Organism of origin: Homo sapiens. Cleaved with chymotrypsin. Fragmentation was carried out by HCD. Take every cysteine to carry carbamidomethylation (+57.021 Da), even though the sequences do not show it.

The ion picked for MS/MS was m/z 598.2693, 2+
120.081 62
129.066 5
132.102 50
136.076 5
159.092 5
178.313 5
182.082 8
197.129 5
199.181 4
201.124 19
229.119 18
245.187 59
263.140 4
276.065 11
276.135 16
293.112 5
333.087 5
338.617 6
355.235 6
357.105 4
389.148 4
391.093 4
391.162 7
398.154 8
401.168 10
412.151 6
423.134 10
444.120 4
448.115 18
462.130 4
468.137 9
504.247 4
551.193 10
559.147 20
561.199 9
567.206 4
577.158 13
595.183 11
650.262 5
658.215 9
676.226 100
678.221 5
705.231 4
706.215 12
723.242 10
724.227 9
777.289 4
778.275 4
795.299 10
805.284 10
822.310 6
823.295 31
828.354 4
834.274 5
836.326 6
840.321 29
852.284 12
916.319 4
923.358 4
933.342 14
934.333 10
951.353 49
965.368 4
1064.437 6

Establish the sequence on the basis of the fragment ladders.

The precursor at m/z 598.2693, charge 2+, has a neutral mass of 1194.524 Da.

b series from the N-terminal end, starting value H+ (1.007):
b2 229.119: +228.112 = possibly D + L/I, or E + V, or M + P
b4 401.168: +172.049 = possibly D + G
b5 561.199: +160.031 = C(+57.02)
b6 676.226: +115.027 = D
b7 823.295: +147.069 = F
b8 951.353: +128.058 = Q
b9 1064.437: +113.084 = L/I
Last b ion to whole peptide (MH+, less water): 113.08 = L/I

Sequence with mass gaps: [gap 228.112][gap 172.049]CDFQLL. I and L are not distinguished.

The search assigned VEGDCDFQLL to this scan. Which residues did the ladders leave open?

VE weighs 228.111, for the gap of 228.112.
GD weighs 172.048, for the gap of 172.049.
Peptide mass: 1194.523 Da (calculated).

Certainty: 0.99
Labelled peaks: 132.102 y1; 245.187 y2; 229.119 b2; 401.168 b4; 561.199 b5; 676.226 b6; 823.295 b7; 951.353 b8; 1064.437 b9; 355.235 y3-H2O; 658.215 b6-H2O; 805.284 b7-H2O; 933.342 b8-H2O; 934.333 b8-NH3; 201.124 a2; 795.299 a7; 923.358 a8; 276.065 int(DC); 276.135 int(FQ); 333.087 int(GDC); 391.093 int(DCD); 391.162 int(DFQ); 423.134 int(CDF); 448.115 int(GDCD); 462.130 int(EGDC); 504.247 int(DFQL); 551.193 int(CDFQ); 120.081 imm. F